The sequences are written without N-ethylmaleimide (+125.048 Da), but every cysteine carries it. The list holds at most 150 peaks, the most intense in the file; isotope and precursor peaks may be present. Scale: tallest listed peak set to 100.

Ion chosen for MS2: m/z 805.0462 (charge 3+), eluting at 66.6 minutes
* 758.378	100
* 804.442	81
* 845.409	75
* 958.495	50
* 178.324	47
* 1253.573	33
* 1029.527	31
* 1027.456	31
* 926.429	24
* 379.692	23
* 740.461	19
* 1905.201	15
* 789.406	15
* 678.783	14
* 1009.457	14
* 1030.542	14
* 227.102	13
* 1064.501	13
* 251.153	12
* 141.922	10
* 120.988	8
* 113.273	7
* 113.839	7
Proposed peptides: {"VCANHYITPEMALSPNIGSDR": 0.90}
Modifications: only the fixed ones | Formula: C103H161N29O34S2 | Monoisotopic mass: 2412.1202 Da | Mass error: -1.4 ppm | Intensity explained: 60% | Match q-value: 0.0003 | Neutral mass: 2412.117 Da
Fragment annotation:
mz,ion
227.102,PE internal
379.692,y7^2
758.378,y7
845.409,y8
926.429,b7
958.495,y9
1009.457,b8-18
1027.456,b8
1029.527,y10
1253.573,b10

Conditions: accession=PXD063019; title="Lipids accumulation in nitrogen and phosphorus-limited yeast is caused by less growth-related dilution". Organisms in this study: Yarrowia lipolytica and Rhodotorula toruloides. Sample conditions: strain: IFO0880; material: cells; method: label-free data-dependent acquisition, Orbitrap Fusion Lumos. The sample was digested using trypsin. Fragmented using HCD.